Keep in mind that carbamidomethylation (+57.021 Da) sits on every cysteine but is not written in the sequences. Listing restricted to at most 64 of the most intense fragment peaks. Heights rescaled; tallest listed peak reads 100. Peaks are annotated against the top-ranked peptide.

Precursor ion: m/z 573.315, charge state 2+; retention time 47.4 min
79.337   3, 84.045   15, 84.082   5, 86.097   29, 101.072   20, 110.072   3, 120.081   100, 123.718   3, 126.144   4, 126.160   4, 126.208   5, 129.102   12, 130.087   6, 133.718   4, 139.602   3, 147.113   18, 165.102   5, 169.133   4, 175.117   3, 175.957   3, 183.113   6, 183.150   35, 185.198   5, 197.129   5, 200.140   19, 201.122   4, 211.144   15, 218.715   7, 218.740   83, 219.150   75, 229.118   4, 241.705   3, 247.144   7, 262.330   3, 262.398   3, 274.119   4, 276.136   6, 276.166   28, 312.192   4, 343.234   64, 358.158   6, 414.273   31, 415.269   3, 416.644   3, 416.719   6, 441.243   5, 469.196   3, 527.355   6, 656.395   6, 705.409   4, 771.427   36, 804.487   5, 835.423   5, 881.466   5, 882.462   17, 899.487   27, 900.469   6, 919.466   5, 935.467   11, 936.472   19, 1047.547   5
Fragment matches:
147.113 y1
343.234 y3
414.273 y4
527.355 y5
656.395 y6
771.427 y7
899.487 y8
247.144 b2
129.102 y1-H2O
130.087 y1-NH3
881.466 y8-H2O
882.462 y8-NH3
441.243 y8-H2O(2+)
219.150 a2
169.133 PV-CO internal
197.129 PV internal
276.136 FQ internal
84.045 imm(E-H2O)
84.082 imm(K-NH3)
86.097 imm(L/I)
101.072 imm(Q)
120.081 imm(F)
Match: VFQDEIAPVK (0.99)
Mods: none
Chemical formula: C53H84N12O16
Monoisotopic mass: 1144.6128 Da
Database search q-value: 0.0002
Source protein: Acetyl-CoA acetyltransferase 1, isoform A (Acat1, Q9W3N9)
Protein positions: 213-222
Order not shown by the fragments: V1-F2, P8-V9

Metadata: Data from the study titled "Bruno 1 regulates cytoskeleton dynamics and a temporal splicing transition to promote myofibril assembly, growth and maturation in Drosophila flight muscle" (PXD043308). Source organism: Drosophila melanogaster. The study examines how the CELF family RNA-binding protein Bruno 1 (Bru1) controls myofibril assembly, growth and maturation and a developmental splicing transition in Drosophila indirect flight muscle. Whole-proteome label-free mass spectrometry compared control (w1118) and bru1 mutant (bru1M2) flight muscle at 72 h after puparium formation and in 1-day adults, with 4 biological replicates per genotype, alongside mRNA-Seq. Recorded for this sample: material: flight muscle. Protease: trypsin. Setup: Q Exactive HF, HCD.